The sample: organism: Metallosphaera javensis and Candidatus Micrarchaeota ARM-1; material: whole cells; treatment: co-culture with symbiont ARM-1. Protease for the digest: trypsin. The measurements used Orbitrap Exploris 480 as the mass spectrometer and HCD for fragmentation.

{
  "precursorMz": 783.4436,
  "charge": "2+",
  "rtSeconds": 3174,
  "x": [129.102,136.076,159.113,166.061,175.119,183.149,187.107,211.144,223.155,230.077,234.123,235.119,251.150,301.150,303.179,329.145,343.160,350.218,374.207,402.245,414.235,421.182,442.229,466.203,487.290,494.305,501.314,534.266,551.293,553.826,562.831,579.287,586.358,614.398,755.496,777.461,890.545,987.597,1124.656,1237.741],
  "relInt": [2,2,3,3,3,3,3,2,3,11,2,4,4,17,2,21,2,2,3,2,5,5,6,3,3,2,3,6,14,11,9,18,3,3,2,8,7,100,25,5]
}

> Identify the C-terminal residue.
Arginine, R.

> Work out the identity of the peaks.
175.119  y1
303.179  y3
402.245  y4
501.314  y5
614.398  y6
777.461  y7
890.545  y8
987.597  y9
494.305  y9++
1124.656  y10
562.831  y10++
1237.741  y11
230.077  b3
329.145  b4
442.229  b5
579.287  b6
301.150  a4
414.235  a5
551.293  a6
183.149  int(PI-CO)
211.144  int(PI)
223.155  int(IH-CO)
235.119  int(HP)
251.150  int(IH)
350.218  int(VIH)
374.207  int(PIY)
487.290  int(PIYI)
586.358  int(PIYIV)
136.076  imm. Y

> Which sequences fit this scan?
GGDVIHPIYIVVAGR
Estimated confidence: firm, 99%

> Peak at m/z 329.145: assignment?
m/z: 329.145 | Ion: b4 | Description: the first 4 residues (GGDV), charge 1+